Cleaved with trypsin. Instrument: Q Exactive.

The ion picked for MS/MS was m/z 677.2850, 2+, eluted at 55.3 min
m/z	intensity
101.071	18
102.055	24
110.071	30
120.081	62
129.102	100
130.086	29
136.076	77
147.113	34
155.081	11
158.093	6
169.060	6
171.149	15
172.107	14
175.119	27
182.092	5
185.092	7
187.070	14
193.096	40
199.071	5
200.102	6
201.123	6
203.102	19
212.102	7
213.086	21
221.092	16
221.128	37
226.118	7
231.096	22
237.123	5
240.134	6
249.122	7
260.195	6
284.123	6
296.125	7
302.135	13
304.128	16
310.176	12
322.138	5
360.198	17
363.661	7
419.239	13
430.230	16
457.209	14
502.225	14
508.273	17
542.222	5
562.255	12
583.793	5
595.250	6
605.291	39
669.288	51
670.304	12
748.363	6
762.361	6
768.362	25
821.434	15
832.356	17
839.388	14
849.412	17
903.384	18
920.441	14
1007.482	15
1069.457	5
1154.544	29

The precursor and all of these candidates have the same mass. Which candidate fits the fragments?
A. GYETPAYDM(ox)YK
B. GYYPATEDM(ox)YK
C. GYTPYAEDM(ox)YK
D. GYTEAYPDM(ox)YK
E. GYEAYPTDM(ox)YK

D - GYTEAYPDM(ox)YK. Matching b and y ions: 5 for A, 4 for B, 5 for C, 8 for D and 4 for E.

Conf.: 99%
Fragment annotation:
m/z 102.055: imm E
m/z 129.102: y1-H2O+
m/z 130.086: y1-NH3+
m/z 136.076: imm Y
m/z 147.113: y1+
m/z 193.096: a2+
m/z 221.092: b2+
m/z 284.123: int TEA-H2O
m/z 302.135: int TEA
m/z 304.128: b3-H2O+
m/z 310.176: y2+
m/z 322.138: b3+
m/z 457.209: y3+
m/z 605.291: y5-CH4SO+
m/z 669.288: y5+
m/z 832.356: y6+
m/z 839.388: y7-CH4SO+
m/z 903.384: y7+